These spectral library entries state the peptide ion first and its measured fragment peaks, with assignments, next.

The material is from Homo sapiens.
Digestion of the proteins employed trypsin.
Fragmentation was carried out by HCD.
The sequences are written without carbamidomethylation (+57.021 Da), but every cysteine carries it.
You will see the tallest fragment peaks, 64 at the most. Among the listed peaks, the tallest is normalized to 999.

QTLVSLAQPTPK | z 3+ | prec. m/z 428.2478
(110.071, 63);
(120.080, 83);
(129.102, 159) = y1-H2O+;
(130.086, 69) = y1-NH3+;
(136.075, 69);
(141.102, 109);
(147.112, 136) = y1+;
(159.091, 542);
(167.055, 61);
(169.096, 120);
(171.112, 55) = int. PT-CO;
(173.127, 127) = int. SL-CO;
(183.075, 76);
(185.164, 67);
(187.086, 62);
(199.107, 70) = int. PT;
(200.102, 195) = int. AQ;
(201.122, 69) = int. SL;
(208.952, 174);
(212.102, 98) = b2-H2O+;
(215.138, 86) = int. TL;
(221.635, 136) = y4++;
(226.154, 189) = y2-H2O+;
(230.112, 126) = b2+;
(244.164, 999) = y2+;
(276.659, 92) = y5-H2O++;
(301.185, 54);
(308.158, 64);
(313.129, 60);
(314.205, 59) = int. TLV;
(318.920, 64);
(325.185, 118) = b3-H2O+;
(343.196, 86) = b3+;
(345.212, 129) = y3+;
(355.195, 331);
(359.026, 642);
(394.205, 62);
(397.242, 83);
(412.216, 119);
(424.253, 701) = b4-H2O+;
(442.263, 695) = b4+;
(456.214, 72);
(463.229, 197);
(493.274, 212);
(494.260, 109);
(507.291, 119);
(511.285, 320) = b5-H2O+;
(512.281, 120);
(525.302, 95);
(529.296, 174) = b5+;
(552.312, 192) = y5-H2O+;
(553.296, 506) = y5-NH3+;
(570.320, 95) = y5+;
(606.359, 130);
(607.349, 86);
(624.366, 214) = b6-H2O+;
(626.319, 113);
(629.394, 70);
(641.358, 336) = y6+;
(642.369, 213);
(685.355, 99);
(695.409, 75) = b7-H2O+;
(757.362, 195);
(828.397, 175)
Confidence in the match: near certain, 99%

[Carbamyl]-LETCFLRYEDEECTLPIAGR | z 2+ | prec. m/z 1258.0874
(129.102, 23) = a1+;
(145.420, 22);
(157.097, 44) = b1+;
(175.119, 72) = y1+;
(183.149, 37);
(191.613, 25);
(210.612, 23);
(232.140, 49) = y2+;
(260.437, 25);
(263.629, 25);
(279.388, 24);
(282.181, 55) = int. PIA;
(286.151, 23) = y3-NH3+;
(365.772, 23);
(400.779, 22);
(453.282, 24);
(455.632, 23);
(464.426, 22);
(496.286, 98) = y5-NH3+;
(513.313, 181) = y5+;
(584.194, 22);
(589.501, 24);
(626.397, 49) = y6+;
(633.799, 23);
(639.430, 22);
(648.794, 27);
(668.186, 23);
(864.387, 23);
(887.470, 53) = y8+;
(908.504, 27);
(912.397, 23);
(929.134, 26);
(938.711, 25);
(1016.508, 60) = y9+;
(1115.511, 75) = y18++;
(1145.557, 234) = y10+;
(1177.160, 35);
(1212.567, 58);
(1228.062, 49);
(1236.576, 520);
(1237.079, 960);
(1241.054, 47);
(1242.927, 28);
(1243.067, 37);
(1249.568, 451) = prec-NH3++;
(1250.069, 999) = prec-NH3++ 13C;
(1255.566, 46) = b9+;
(1260.583, 83) = y11+;
(1287.074, 26);
(1327.577, 42);
(1353.554, 38);
(1368.512, 24);
(1370.601, 143) = b10+;
(1389.623, 29) = y12+;
(1439.674, 36);
(1456.621, 28);
(1488.354, 25);
(1493.846, 26);
(1497.937, 24);
(1520.660, 25);
(1552.676, 79) = y13+;
(1691.744, 41) = y14-NH3+;
(1846.447, 37);
(1986.856, 29)
Confidence in the match: near certain, 99%

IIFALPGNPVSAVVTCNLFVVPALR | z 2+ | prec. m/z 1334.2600
(127.143, 114);
(131.662, 118);
(133.805, 113);
(140.345, 112);
(155.081, 163) = int. PG;
(175.119, 346) = y1+;
(181.443, 114);
(219.113, 221) = int. FA;
(220.326, 117);
(227.175, 646) = b2+;
(261.161, 180) = int. IF;
(269.125, 256) = int. PGN;
(290.681, 110);
(298.213, 129);
(302.405, 110);
(332.197, 552) = int. IFA;
(334.113, 112);
(374.244, 831) = b3+;
(403.230, 222);
(417.286, 259) = a4+;
(420.173, 120);
(420.224, 109);
(445.280, 999) = b4+;
(454.267, 156) = int. PVSAV;
(456.291, 706) = y4+;
(465.243, 125) = int. PGNPV;
(470.787, 109);
(507.966, 117);
(514.041, 111);
(531.279, 128);
(552.276, 131) = int. PGNPVS;
(555.361, 302) = y5+;
(614.911, 109);
(654.429, 188) = y6+;
(670.854, 192);
(778.042, 116);
(788.788, 112);
(840.421, 188);
(864.972, 122);
(872.468, 143);
(877.067, 111);
(906.187, 171);
(1052.206, 117);
(1116.311, 119);
(1146.773, 125);
(1188.657, 202) = y10+;
(1191.621, 133);
(1282.694, 132);
(1289.701, 507) = y11+;
(1291.686, 877);
(1317.670, 523);
(1368.647, 123);
(1388.771, 471) = y12+;
(1396.982, 123);
(1487.828, 276) = y13+;
(1559.872, 195);
(1565.171, 126);
(1569.710, 119);
(1645.909, 506) = y15+;
(1646.891, 340);
(1804.494, 129);
(1842.030, 994) = y17+;
(1944.025, 136);
(1962.817, 165)
Confidence in the match: near certain, 99%